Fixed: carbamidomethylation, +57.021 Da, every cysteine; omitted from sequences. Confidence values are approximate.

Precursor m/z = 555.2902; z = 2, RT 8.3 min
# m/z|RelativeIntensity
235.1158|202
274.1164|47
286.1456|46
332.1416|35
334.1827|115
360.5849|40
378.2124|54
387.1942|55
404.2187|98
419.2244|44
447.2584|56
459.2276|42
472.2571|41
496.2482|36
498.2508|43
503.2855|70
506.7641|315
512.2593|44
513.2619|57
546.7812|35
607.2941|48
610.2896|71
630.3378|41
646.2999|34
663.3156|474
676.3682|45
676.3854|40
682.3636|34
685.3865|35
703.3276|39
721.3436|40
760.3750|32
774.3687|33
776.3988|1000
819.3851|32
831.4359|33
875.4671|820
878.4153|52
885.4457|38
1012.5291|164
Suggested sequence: PHVLCVTQR, very high
PTMs: only the fixed ones | Chemical formula: C47H80N16O13S | Theoretical neutral mass: 1108.5811 Da | Mass error: -13.8 ppm | Bond coverage: 6 of 8 | Peptide ends: one end was not made by the enzyme
Fragment matches:
235.1158: b2
274.1164: internal-LC
286.1456: y2-NH3
334.1827: b3
387.1942: y3-NH3
404.2187: y3
459.2276: b8-H2O^2
498.2508: y8-NH3^2
503.2855: y4
506.7641: y8^2
546.7812: precursor-NH3^2
607.2941: b5
663.3156: y5
776.3988: y6
875.4671: y7
1012.5291: y8

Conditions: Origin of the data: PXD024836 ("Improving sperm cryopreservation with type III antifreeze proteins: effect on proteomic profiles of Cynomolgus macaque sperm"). Recorded for this sample: organism: Macaca fascicularis; material: sperm. Digestion was done with trypsin. Mass spectrometer: timsTOF Pro.